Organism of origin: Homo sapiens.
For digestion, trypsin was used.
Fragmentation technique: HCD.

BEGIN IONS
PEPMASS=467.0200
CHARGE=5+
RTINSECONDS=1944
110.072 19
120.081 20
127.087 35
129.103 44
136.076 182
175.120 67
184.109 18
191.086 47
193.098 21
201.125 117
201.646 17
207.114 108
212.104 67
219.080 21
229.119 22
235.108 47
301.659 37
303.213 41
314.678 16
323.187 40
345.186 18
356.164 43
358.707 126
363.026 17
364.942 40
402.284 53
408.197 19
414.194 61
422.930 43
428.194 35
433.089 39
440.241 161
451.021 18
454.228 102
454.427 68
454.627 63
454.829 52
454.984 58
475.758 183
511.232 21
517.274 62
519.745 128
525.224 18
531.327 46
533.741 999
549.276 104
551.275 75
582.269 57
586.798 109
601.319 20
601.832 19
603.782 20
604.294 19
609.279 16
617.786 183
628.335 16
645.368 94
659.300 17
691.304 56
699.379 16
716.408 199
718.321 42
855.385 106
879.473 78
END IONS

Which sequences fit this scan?
- GPYREDHPNPAM[Oxidation]AYANEVKR (confidence 0.90)

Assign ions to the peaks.
533.741,b9++
716.408,y6+
475.758,y8++
617.786,b11++
136.076,imm(Y)
440.241,y7++
358.707,y6++
201.125,EV-CO internal
207.114,AY-CO internal
855.385,b7+
549.276,y9++
454.228,p-CH4SO^5
645.368,y5+
879.473,y7+
454.427,p-CH4SO^5 iso1
175.120,y1+
212.104,PN internal
454.627,p-CH4SO^5 iso2
517.274,y9-CH4SO++
582.269,b10++
691.304,b12++
402.284,y3+
454.829,p-CH4SO^5 iso3
191.086,AM[Oxidation]-CO internal
235.108,AY internal
531.327,y4+
356.164,b9+++
718.321,b6+
303.213,y2+
323.187,y5++
428.194,b7++
127.087,a2+
229.119,EV internal
219.080,AM[Oxidation] internal
110.072,imm(H)
184.109,PN-CO internal
525.224,b9-NH3++
201.646,y3++
314.678,y5-NH3++
609.279,b11-NH3++
699.379,y6-NH3+

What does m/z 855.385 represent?
m/z 855.385: b7+, the first 7 residues (GPYREDH), charge 1+.

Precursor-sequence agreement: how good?
The theoretical m/z is 467.0245, which gives an error of -9.7 ppm.

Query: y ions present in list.
y1, y2, y3, y4, y5, y6, y7, y8 and y9.

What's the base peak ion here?
m/z 533.741 = b9++; the first 9 residues (GPYREDHPN), charge 2+.